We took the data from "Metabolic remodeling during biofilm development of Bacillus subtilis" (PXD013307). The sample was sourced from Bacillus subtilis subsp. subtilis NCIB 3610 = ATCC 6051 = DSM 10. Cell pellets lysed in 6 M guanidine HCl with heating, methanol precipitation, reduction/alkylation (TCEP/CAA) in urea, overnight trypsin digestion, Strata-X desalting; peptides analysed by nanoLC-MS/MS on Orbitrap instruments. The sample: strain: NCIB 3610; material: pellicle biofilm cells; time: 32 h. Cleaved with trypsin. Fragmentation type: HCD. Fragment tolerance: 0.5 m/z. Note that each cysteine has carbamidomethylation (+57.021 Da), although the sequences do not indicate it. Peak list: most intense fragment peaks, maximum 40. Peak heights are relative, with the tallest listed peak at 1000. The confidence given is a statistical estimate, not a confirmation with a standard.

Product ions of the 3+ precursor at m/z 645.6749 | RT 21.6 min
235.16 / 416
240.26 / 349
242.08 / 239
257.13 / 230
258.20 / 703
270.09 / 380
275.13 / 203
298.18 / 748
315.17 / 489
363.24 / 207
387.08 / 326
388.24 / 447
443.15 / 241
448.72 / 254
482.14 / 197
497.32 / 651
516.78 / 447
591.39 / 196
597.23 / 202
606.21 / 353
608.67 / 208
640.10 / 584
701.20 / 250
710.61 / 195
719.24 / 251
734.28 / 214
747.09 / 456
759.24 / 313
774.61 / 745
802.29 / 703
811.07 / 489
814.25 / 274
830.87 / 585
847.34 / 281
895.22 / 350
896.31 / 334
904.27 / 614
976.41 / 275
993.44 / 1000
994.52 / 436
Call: KWQEEIKPHQQDLQK [secure]
Monoisotopic mass: 1934.0010 Da; Precursor error: +1.0 ppm; Share of listed intensity explained: 57%; Bond coverage: 11 of 14; Protein match: Uncharacterized membrane protein YhaH (yhaH, O07516); Position in protein: 86-100; Order not fixed by the main ion series: Q10-D12
Peak identities: y8 993.44 | b12^2+ 774.61 | y8^2+ 497.32 | y14^2+ 904.27 | b13^2+ 830.87 | b2 315.17 | y13^2+ 811.07 | y12^2+ 747.09 | b12^3+ 516.78 | y3 388.24 | y8 isotope 994.52 | b14^2+ 895.22 | y6 759.24 | y8-NH3 976.41 | b6 814.25 | y7^2+ 448.72 | b5 701.20 | b3 443.15 | y2-H2O 257.13 | y2 275.13 | b14^3+ or y14-H2O^3+ 597.23